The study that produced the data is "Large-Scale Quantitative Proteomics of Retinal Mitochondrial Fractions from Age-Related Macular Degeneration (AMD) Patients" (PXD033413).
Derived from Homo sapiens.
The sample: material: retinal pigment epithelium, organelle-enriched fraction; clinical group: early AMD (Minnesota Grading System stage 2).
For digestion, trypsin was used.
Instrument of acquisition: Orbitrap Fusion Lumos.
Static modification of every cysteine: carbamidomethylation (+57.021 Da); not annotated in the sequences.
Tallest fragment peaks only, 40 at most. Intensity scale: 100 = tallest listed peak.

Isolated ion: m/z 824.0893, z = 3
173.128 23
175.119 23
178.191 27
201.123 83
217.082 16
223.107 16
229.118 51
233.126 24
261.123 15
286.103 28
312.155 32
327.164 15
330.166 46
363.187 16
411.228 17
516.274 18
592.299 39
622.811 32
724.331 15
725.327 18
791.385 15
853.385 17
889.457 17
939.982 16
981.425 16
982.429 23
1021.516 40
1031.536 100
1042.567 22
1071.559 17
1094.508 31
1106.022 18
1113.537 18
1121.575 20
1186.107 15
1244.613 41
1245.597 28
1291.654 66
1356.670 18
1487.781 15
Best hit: VETVYTHVLHPYPTQITQSEK [near certain, 99%]
Elemental formula: C112H172N28O35 | Monoisotopic mass: 2469.2540 Da | Matched intensity: 60% | Bond coverage: 11 of 20 | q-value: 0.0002 | Protein match: Dolichyl-diphosphooligosaccharide--protein glycosyltransferase subunit 1 (RPN1, P04843) | Location: 131-151 | Organism: Homo sapiens | Cleavage: one end was not made by the enzyme | Order not fixed by the main ion series: H7-L9, P11-Y12, P13-I16, T17-Q18, S19-K21
Fragment matches: 1031.54 = y(9) | 201.12 = a(2) | 1291.65 = y(11) | 229.12 = b(2) | 330.17 = b(3) | 1021.52 = y(17)(2+) | 592.30 = b(5) | 312.16 = b(3)-H2O | 233.13 = internal PY-CO | 1042.57 = b(9) | 1121.58 = y(19)(2+) | 516.27 = y(9)(2+) | 889.46 = y(15)(2+) | 411.23 = b(4)-H2O | 217.08 = internal SE | 363.19 = y(3) | 939.98 = b(16)(2+) | 327.16 = internal PTQ | 261.12 = internal PY | 1186.11 = y(20)(2+)